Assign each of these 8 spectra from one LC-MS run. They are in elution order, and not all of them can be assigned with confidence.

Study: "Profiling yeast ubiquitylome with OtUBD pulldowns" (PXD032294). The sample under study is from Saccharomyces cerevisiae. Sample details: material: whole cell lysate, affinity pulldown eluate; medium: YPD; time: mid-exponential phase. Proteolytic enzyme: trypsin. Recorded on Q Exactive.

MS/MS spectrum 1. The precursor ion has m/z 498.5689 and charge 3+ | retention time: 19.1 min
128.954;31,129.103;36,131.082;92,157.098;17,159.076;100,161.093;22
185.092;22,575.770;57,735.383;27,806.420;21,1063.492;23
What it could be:
1. SASPSAATSSHTSSSK with an M+1 precursor 90%
Elemental formula: C58H97N19O27
Intensity explained: 83%
Cleavages seen: 4 of 15
Protein: Protein ECM30 (ECM30, Q06673)
Organism: Saccharomyces cerevisiae
Neutral mass: 1492.685 Da (M+1 peak)
Annotation:
128.954;31 = unknown,129.103;36 = y1-18,131.082;92 = a2,157.098;17 = internal SP-28,159.076;100 = b2,161.093;22 = y3^2
185.092;22 = internal SP,575.770;57 = y12^2,735.383;27 = unknown,806.420;21 = unknown,1063.492;23 = y11

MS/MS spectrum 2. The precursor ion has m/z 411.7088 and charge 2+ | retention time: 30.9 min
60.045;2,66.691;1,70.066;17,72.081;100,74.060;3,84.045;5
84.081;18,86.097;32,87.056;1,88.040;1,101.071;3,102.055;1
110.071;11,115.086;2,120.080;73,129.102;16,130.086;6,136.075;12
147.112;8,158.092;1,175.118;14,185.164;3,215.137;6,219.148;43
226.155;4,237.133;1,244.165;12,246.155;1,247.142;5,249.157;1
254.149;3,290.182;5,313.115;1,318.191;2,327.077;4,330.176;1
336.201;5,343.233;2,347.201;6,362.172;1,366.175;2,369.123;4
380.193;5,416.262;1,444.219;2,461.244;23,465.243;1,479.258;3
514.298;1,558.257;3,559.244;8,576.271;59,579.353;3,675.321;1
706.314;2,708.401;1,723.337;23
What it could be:
1. VFN(deam)NTAR 98%
Elemental formula: C35H55N11O12
Intensity explained: 64%
Cleavages seen: 6 of 6
Neutral mass: 821.403 Da
Annotation:
60.045;2 = unknown,66.691;1 = unknown,70.066;17 = unknown,72.081;100 = imm(V),74.060;3 = imm(T),84.045;5 = unknown
84.081;18 = unknown,86.097;32 = unknown,87.056;1 = imm(N),88.040;1 = unknown,101.071;3 = unknown,102.055;1 = unknown
110.071;11 = unknown,115.086;2 = unknown,120.080;73 = imm(F),129.102;16 = unknown,130.086;6 = unknown,136.075;12 = unknown
147.112;8 = unknown,158.092;1 = y1-17,175.118;14 = y1,185.164;3 = unknown,215.137;6 = unknown,219.148;43 = a2
226.155;4 = unknown,237.133;1 = unknown,244.165;12 = unknown,246.155;1 = y2,247.142;5 = b2,249.157;1 = unknown
254.149;3 = unknown,290.182;5 = unknown,313.115;1 = unknown,318.191;2 = unknown,327.077;4 = unknown,330.176;1 = y3-17
336.201;5 = unknown,343.233;2 = unknown,347.201;6 = y3,362.172;1 = b3,366.175;2 = unknown,369.123;4 = unknown
380.193;5 = unknown,416.262;1 = unknown,444.219;2 = y4-17,461.244;23 = y4,465.243;1 = unknown,479.258;3 = unknown
514.298;1 = unknown,558.257;3 = y5-18,559.244;8 = b5-18,576.271;59 = y5,579.353;3 = unknown,675.321;1 = unknown
706.314;2 = y6-17,708.401;1 = unknown,723.337;23 = y6

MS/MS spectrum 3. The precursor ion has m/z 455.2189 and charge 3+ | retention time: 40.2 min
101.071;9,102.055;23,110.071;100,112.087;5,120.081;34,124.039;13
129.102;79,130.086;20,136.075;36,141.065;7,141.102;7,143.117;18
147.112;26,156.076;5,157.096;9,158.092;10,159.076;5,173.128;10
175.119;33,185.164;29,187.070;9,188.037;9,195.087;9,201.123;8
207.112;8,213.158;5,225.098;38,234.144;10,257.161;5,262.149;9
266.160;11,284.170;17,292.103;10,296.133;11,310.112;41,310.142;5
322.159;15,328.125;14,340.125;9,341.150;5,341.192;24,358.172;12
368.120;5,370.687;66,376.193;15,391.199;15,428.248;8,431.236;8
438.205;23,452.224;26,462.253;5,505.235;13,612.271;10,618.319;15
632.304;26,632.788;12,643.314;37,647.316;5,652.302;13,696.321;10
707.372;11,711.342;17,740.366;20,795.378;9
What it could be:
1. VNREPDFENSR with an M+1 precursor 90%
Elemental formula: C56H87N19O21
Intensity explained: 15%
Cleavages seen: 5 of 10
Protein: MAP kinase kinase kinase SSK2 (SSK2, P53599)
Organism: Saccharomyces cerevisiae
Neutral mass: 1362.635 Da (M+1 peak)
Annotation:
101.071;9 = unknown,102.055;23 = imm(E),110.071;100 = unknown,112.087;5 = imm(R-17),120.081;34 = imm(F),124.039;13 = unknown
129.102;79 = unknown,130.086;20 = unknown,136.075;36 = unknown,141.065;7 = unknown,141.102;7 = unknown,143.117;18 = unknown
147.112;26 = unknown,156.076;5 = unknown,157.096;9 = unknown,158.092;10 = y1-17,159.076;5 = unknown,173.128;10 = unknown
175.119;33 = y1,185.164;29 = unknown,187.070;9 = unknown,188.037;9 = unknown,195.087;9 = unknown,201.123;8 = unknown
207.112;8 = unknown,213.158;5 = unknown,225.098;38 = unknown,234.144;10 = unknown,257.161;5 = unknown,262.149;9 = y2
266.160;11 = unknown,284.170;17 = unknown,292.103;10 = unknown,296.133;11 = unknown,310.112;41 = unknown,310.142;5 = unknown
322.159;15 = unknown,328.125;14 = unknown,340.125;9 = unknown,341.150;5 = unknown,341.192;24 = unknown,358.172;12 = unknown
368.120;5 = unknown,370.687;66 = unknown,376.193;15 = y3,391.199;15 = unknown,428.248;8 = unknown,431.236;8 = unknown
438.205;23 = unknown,452.224;26 = unknown,462.253;5 = unknown,505.235;13 = y4,612.271;10 = unknown,618.319;15 = unknown
632.304;26 = unknown,632.788;12 = unknown,643.314;37 = unknown,647.316;5 = unknown,652.302;13 = y5,696.321;10 = unknown
707.372;11 = unknown,711.342;17 = b6,740.366;20 = unknown,795.378;9 = unknown

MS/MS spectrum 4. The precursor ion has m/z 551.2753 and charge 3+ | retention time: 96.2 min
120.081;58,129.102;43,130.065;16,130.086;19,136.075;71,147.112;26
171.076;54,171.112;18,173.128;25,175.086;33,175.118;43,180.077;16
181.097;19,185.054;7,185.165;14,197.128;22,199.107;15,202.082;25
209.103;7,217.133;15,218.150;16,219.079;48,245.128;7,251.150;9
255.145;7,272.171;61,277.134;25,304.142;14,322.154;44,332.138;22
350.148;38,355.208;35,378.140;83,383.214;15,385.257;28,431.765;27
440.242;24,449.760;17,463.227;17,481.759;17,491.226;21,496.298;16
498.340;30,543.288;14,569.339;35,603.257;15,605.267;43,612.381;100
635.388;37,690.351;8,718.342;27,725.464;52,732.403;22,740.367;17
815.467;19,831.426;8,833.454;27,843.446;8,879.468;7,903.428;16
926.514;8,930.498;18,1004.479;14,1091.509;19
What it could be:
1. W(ox)FVGDTPTYTIHAK 75%
Neutral mass: 1650.804 Da
Annotation:
120.081;58 = imm(F),129.102;43 = y1-18,130.065;16 = unknown,130.086;19 = y1-17,136.075;71 = imm(Y),147.112;26 = y1
171.076;54 = unknown,171.112;18 = unknown,173.128;25 = unknown,175.086;33 = a1,175.118;43 = unknown,180.077;16 = unknown
181.097;19 = unknown,185.054;7 = unknown,185.165;14 = unknown,197.128;22 = unknown,199.107;15 = unknown,202.082;25 = unknown
209.103;7 = unknown,217.133;15 = unknown,218.150;16 = y2,219.079;48 = unknown,245.128;7 = unknown,251.150;9 = unknown
255.145;7 = unknown,272.171;61 = unknown,277.134;25 = unknown,304.142;14 = unknown,322.154;44 = a2,332.138;22 = b2-18
350.148;38 = b2,355.208;35 = y3,378.140;83 = unknown,383.214;15 = unknown,385.257;28 = unknown,431.765;27 = unknown
440.242;24 = unknown,449.760;17 = unknown,463.227;17 = unknown,481.759;17 = unknown,491.226;21 = unknown,496.298;16 = unknown
498.340;30 = unknown,543.288;14 = unknown,569.339;35 = y5,603.257;15 = b5-18,605.267;43 = unknown,612.381;100 = unknown
635.388;37 = unknown,690.351;8 = unknown,718.342;27 = unknown,725.464;52 = unknown,732.403;22 = y6,740.367;17 = unknown
815.467;19 = unknown,831.426;8 = unknown,833.454;27 = y7,843.446;8 = unknown,879.468;7 = unknown,903.428;16 = unknown
926.514;8 = unknown,930.498;18 = y8,1004.479;14 = unknown,1091.509;19 = unknown

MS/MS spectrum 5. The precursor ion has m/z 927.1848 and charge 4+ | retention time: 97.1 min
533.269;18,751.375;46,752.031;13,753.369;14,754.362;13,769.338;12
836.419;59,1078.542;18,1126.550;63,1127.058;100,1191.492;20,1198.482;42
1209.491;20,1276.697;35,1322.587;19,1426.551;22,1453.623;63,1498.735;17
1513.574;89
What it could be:
1. EDHPAPATESSSLMPPAN(deam)TTATPLNSNHPSYNSIR 35%
Neutral mass: 3704.710 Da
Annotation:
533.269;18 = unknown,751.375;46 = unknown,752.031;13 = unknown,753.369;14 = unknown,754.362;13 = unknown,769.338;12 = unknown
836.419;59 = y7,1078.542;18 = y20^2,1126.550;63 = unknown,1127.058;100 = y21^2,1191.492;20 = b12-18,1198.482;42 = unknown
1209.491;20 = b12,1276.697;35 = unknown,1322.587;19 = b13,1426.551;22 = unknown,1453.623;63 = b14,1498.735;17 = y13
1513.574;89 = unknown

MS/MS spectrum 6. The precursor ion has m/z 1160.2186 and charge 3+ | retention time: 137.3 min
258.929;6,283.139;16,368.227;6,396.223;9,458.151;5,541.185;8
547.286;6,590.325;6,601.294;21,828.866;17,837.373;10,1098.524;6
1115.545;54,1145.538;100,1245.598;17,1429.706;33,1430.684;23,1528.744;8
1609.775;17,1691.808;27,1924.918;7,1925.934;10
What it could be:
1. IPPPANPADQNPPC(mmts)NTLYVGNLPSDATEQELR with an M+1 precursor 60%
Neutral mass: 3477.634 Da (M+1 peak)
Annotation:
258.929;6 = unknown,283.139;16 = internal PAN,368.227;6 = unknown,396.223;9 = unknown,458.151;5 = internal NPPC(mmts),541.185;8 = unknown
547.286;6 = unknown,590.325;6 = b6,601.294;21 = unknown,828.866;17 = unknown,837.373;10 = unknown,1098.524;6 = b11-17
1115.545;54 = b11,1145.538;100 = y10,1245.598;17 = unknown,1429.706;33 = y13,1430.684;23 = unknown,1528.744;8 = y14
1609.775;17 = unknown,1691.808;27 = y15,1924.918;7 = unknown,1925.934;10 = unknown

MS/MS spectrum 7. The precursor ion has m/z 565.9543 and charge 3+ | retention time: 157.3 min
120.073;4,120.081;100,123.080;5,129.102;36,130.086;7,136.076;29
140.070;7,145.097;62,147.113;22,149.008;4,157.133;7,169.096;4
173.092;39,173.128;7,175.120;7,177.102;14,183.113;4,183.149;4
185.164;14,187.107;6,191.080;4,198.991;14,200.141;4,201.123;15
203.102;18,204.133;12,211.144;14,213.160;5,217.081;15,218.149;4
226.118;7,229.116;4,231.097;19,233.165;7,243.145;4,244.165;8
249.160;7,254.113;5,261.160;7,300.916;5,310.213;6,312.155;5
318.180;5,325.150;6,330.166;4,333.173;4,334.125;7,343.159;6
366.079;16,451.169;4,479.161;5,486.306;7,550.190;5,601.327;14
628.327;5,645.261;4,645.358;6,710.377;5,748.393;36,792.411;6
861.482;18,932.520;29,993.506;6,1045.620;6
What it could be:
1. TALSEC(mmts)IAIFN(deam)NKPK 90%
2. TALSEC(mmts)IAIFNN(deam)KPK 5%
Same sequence; the site is what is uncertain.
Elemental formula: C74H122N18O23S2
Intensity explained: 62%
Cleavages seen: 9 of 14
Protein: ADP-ribosylation factor guanine nucleotide-exchange factor SEC7 (SEC7, P11075)
Organism: Saccharomyces cerevisiae
Neutral mass: 1694.841 Da
Annotation under the best match:
120.073;4 = unknown,120.081;100 = imm(F),123.080;5 = unknown,129.102;36 = y1-18,130.086;7 = y1-17,136.076;29 = unknown
140.070;7 = unknown,145.097;62 = a2,147.113;22 = y1,149.008;4 = unknown,157.133;7 = unknown,169.096;4 = unknown
173.092;39 = b2,173.128;7 = internal LS-28,175.120;7 = unknown,177.102;14 = unknown,183.113;4 = internal LS-18,183.149;4 = unknown
185.164;14 = unknown,187.107;6 = unknown,191.080;4 = unknown,198.991;14 = unknown,200.141;4 = unknown,201.123;15 = internal LS
203.102;18 = unknown,204.133;12 = unknown,211.144;14 = unknown,213.160;5 = unknown,217.081;15 = internal SE,218.149;4 = unknown
226.118;7 = unknown,229.116;4 = unknown,231.097;19 = unknown,233.165;7 = internal IF-28,243.145;4 = internal NK,244.165;8 = y2
249.160;7 = unknown,254.113;5 = unknown,261.160;7 = internal IF,300.916;5 = unknown,310.213;6 = unknown,312.155;5 = internal LSE-18
318.180;5 = unknown,325.150;6 = unknown,330.166;4 = internal LSE,333.173;4 = unknown,334.125;7 = internal C(mmts)IA,343.159;6 = unknown
366.079;16 = internal SEC(mmts),451.169;4 = unknown,479.161;5 = internal LSEC(mmts),486.306;7 = y4,550.190;5 = unknown,601.327;14 = y5
628.327;5 = unknown,645.261;4 = unknown,645.358;6 = unknown,710.377;5 = unknown,748.393;36 = y6,792.411;6 = unknown
861.482;18 = y7,932.520;29 = y8,993.506;6 = unknown,1045.620;6 = y9

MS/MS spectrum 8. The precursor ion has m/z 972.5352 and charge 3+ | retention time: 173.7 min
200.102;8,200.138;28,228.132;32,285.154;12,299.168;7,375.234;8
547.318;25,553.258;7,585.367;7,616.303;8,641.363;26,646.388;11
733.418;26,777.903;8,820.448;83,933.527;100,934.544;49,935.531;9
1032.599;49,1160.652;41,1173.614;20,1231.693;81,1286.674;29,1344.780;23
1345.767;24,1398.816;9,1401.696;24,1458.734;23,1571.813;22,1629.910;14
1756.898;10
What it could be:
1. NLGISRPSFSNLN(deam)GLIAQVISSVTASLR 98%
Elemental formula: C127H215N37O41
Intensity explained: 85%
Cleavages seen: 17 of 27
Protein: Tubulin alpha-3 chain (TUB3, P09734)
Organism: Saccharomyces cerevisiae
Neutral mass: 2914.584 Da
Annotation:
200.102;8 = internal AQ,200.138;28 = a2,228.132;32 = b2,285.154;12 = b3,299.168;7 = internal AQV,375.234;8 = y3
547.318;25 = y5,553.258;7 = unknown,585.367;7 = unknown,616.303;8 = unknown,641.363;26 = b6,646.388;11 = y6
733.418;26 = y7,777.903;8 = b15-17^2,820.448;83 = y8,933.527;100 = y9,934.544;49 = unknown,935.531;9 = unknown
1032.599;49 = y10,1160.652;41 = y11,1173.614;20 = b11,1231.693;81 = y12,1286.674;29 = b12,1344.780;23 = y13
1345.767;24 = unknown,1398.816;9 = unknown,1401.696;24 = b13,1458.734;23 = b14,1571.813;22 = b15,1629.910;14 = y16
1756.898;10 = unknown